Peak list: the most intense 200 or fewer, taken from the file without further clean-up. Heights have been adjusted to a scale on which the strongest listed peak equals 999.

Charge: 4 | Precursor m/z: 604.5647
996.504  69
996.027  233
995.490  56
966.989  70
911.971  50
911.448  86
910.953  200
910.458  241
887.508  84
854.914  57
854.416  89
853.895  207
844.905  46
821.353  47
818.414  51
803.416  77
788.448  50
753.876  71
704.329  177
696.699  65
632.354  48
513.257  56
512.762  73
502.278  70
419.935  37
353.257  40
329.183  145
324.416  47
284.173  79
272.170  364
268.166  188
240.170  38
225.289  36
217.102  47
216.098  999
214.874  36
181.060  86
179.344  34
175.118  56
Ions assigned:
y2 +HK 284.173
y4 +AF 502.278
y6 +SD 704.329
y7 +V 803.416
y13 2+ 753.876
y15 2+ +AE 853.895
y16 2+ +I 910.458
y17 2+ +I 966.989
y18 2+ +G 995.490
b2 +SQ 216.098
b3 +L 329.183
y15-H2O 2+ 844.905
int LPG 268.166
b2 iso1 217.102
y16 2+ iso1 910.953
y16 2+ iso2 911.448
Proposed peptides:
1. SQLPGIIAEGRDDLFVSDAFHK - 99%
Modifications: none
Chemical formula: C108H167N29O34
Calculated monoisotopic mass: 2414.2230 Da
Share of listed intensity explained: 61%
Observed mass: 2414.230 Da
Residues whose order the peaks leave open: S1-Q2, A8-E9, G10-F15, S17-D18, A19-F20, H21-K22

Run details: Sample: Rattus norvegicus. Conditions of this sample: treatment: vehicle (DMSO); dose: 0 µM (1% DMSO); time: 24 h. The sample was digested using trypsin. Instrument = Q Exactive.